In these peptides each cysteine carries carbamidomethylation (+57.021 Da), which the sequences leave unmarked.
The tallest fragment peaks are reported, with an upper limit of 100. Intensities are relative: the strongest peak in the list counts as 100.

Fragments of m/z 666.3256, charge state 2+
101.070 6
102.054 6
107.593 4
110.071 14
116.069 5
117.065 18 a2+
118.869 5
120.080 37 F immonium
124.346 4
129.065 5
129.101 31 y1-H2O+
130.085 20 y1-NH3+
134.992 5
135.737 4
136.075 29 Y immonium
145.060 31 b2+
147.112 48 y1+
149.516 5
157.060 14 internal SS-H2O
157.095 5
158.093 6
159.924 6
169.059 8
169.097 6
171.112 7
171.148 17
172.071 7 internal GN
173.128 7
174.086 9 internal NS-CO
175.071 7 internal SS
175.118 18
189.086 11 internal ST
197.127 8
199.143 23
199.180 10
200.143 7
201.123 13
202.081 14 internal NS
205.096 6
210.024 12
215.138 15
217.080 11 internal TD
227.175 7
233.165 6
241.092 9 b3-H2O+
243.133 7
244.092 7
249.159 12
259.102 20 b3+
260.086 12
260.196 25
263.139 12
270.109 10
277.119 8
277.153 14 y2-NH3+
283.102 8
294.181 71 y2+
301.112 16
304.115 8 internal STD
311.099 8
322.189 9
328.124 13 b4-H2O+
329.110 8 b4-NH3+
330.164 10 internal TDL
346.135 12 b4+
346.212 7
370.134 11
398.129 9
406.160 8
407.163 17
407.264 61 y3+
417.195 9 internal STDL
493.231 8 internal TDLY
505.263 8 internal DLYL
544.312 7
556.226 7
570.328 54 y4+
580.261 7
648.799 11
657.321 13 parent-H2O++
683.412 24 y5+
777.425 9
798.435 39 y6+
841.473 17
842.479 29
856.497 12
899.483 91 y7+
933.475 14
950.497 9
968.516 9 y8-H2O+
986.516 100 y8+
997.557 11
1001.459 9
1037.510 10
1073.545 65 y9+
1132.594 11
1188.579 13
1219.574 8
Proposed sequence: SGNSSTDLYLFK - 99%
Error: -2.9 ppm
Explained intensity: 60%
Protein: Peptide chain release factor subunit 1 (prf1, P61731)
Precursor neutral mass: 1330.637 Da
Order not fixed by the main ion series: S1-G2

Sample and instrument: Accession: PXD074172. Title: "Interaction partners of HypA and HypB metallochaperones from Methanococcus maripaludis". The sample analysed here came from Methanococcus maripaludis. Sample details: material: Strep-Tactin affinity-purified protein complexes. Cleaved with trypsin. Instrument: Orbitrap Fusion Lumos.